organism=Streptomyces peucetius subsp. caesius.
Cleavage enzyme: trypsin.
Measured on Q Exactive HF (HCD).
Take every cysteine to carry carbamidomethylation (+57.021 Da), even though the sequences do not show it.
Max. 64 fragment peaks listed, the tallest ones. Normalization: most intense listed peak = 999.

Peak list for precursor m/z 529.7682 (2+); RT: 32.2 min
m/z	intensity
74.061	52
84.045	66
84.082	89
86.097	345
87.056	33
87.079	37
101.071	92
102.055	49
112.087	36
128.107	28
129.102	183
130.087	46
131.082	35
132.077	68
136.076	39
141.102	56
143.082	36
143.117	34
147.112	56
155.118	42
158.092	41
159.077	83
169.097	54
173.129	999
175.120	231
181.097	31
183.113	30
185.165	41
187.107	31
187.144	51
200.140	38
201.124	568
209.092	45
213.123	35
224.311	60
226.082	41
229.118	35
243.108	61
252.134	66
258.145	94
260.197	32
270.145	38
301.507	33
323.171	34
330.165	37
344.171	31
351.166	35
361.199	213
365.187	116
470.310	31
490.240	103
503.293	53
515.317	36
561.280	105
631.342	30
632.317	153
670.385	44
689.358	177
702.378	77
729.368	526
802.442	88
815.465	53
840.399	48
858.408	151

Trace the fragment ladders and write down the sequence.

The precursor at m/z 529.7682, charge 2+, has a neutral mass of 1057.522 Da.

The y ladder begins at 19.018 (water plus a proton) and is read from the C-terminus:
y1 175.120: +156.102 = R
y2 361.199: +186.079 = W
y3 490.240: +129.041 = E
y4 561.280: +71.040 = A
y5 632.317: +71.037 = A
y6 729.368: +97.051 = P
y7 858.408: +129.040 = E
Interval from the last y ion to the full peptide (MH+): 200.12 = a gap that may be L/I + S, or T + V (this step gives no order)

b ladder, read from the N-terminal end, beginning with a proton (1.007):
b2 201.124: +200.117 = a gap that may be L/I + S, or T + V (this step gives no order)
b3 330.165: +129.041 = E

Partial sequence: [200.117]EPAAEWR.

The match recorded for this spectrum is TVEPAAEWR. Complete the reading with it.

The gap of 200.117 is TV, calculated 200.116.
The whole peptide comes to 1057.519 Da, against 1057.522 measured.

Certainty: 0.99
Peaks accounted for:
- 74.061: a1
- 84.045: E-H2O immonium
- 102.055: E immonium
- 112.087: R-NH3 immonium
- 141.102: int(PA-CO)
- 143.082: int(AA)
- 158.092: y1-NH3
- 169.097: int(PA)
- 173.129: a2
- 175.120: y1
- 183.113: b2-H2O
- 201.124: b2
- 229.118: int(VE)
- 330.165: b3
- 344.171: y2-NH3
- 361.199: y2
- 365.187: y6++
- 490.240: y3
- 561.280: y4
- 632.317: y5
- 729.368: y6
- 840.399: y7-H2O
- 858.408: y7
Apparently also in the isolation window: SAVIGEAGSLR, charge 2, m/z 530.29; its peaks: b2 159.077, b3 258.145, y5 503.293, y7 689.358, y8 802.442